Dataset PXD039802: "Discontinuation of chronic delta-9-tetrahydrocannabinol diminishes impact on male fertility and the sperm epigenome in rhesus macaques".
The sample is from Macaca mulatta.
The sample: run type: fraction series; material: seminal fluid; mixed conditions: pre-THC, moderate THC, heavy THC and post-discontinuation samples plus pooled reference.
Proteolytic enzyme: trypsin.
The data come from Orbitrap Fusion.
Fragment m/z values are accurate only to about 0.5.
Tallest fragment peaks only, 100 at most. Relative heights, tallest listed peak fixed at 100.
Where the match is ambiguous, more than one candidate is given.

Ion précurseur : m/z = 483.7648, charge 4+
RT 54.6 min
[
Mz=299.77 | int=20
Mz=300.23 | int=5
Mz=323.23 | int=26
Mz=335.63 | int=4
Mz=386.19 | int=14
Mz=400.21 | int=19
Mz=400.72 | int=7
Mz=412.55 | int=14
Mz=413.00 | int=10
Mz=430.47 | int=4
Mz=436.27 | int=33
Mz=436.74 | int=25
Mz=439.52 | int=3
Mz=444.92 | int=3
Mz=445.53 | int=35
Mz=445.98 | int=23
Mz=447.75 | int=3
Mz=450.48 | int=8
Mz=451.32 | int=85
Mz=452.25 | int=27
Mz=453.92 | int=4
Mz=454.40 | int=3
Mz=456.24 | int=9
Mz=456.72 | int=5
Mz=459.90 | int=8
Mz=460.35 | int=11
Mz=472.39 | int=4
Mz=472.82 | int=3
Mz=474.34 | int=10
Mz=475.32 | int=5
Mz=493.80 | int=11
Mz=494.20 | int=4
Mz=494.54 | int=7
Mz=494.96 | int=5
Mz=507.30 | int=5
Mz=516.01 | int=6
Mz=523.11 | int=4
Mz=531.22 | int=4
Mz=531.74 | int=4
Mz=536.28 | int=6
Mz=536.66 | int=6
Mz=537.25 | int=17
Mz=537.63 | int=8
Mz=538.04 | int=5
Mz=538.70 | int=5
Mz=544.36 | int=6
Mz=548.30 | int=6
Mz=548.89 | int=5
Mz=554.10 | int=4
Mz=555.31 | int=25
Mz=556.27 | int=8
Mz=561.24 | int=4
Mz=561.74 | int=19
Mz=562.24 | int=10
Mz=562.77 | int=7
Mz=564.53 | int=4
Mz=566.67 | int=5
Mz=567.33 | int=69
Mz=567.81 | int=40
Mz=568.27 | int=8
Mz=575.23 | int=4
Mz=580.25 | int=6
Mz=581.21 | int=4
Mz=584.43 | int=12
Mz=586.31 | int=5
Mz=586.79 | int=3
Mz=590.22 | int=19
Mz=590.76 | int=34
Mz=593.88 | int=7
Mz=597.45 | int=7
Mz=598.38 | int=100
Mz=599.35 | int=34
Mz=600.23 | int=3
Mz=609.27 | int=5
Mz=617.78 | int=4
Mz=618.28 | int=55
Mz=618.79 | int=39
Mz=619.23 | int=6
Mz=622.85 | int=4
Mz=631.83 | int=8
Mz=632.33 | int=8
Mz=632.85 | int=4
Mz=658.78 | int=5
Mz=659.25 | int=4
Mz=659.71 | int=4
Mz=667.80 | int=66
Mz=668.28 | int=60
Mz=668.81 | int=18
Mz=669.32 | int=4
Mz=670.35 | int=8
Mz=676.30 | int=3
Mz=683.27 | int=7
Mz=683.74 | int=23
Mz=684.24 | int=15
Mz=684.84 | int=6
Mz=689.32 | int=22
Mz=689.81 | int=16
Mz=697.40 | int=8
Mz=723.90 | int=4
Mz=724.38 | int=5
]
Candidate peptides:
1. (+304.21)-YSDEGEHLVFK(+304.21) (0.99)
Chemical formula: C76[13C]14H136N16[15N]4O26; Monoisotopic mass: 1931.0286 Da; Error: +0.8 ppm; Matched intensity: 40%; Bonds covered: 8 of 10; Neutral mass: 1931.030 Da; Residues the ladder does not order: Y1-S2, G5-E6
Matched peaks: 451.32 (y1) | 598.38 (y2) | 697.40 (y3) | 474.34 (y5(2+)) | 567.33 (y7(2+)) | 689.32 (y9(2+)) | 555.31 (b2) | 670.35 (b3) | 561.74 (b7(2+)) | 618.28 (b8(2+)) | 667.80 (b9(2+)) | 537.25 (b2-18) | 452.25 (y1 iso1) | 556.27 (b2 iso1) | 599.35 (y2 iso1)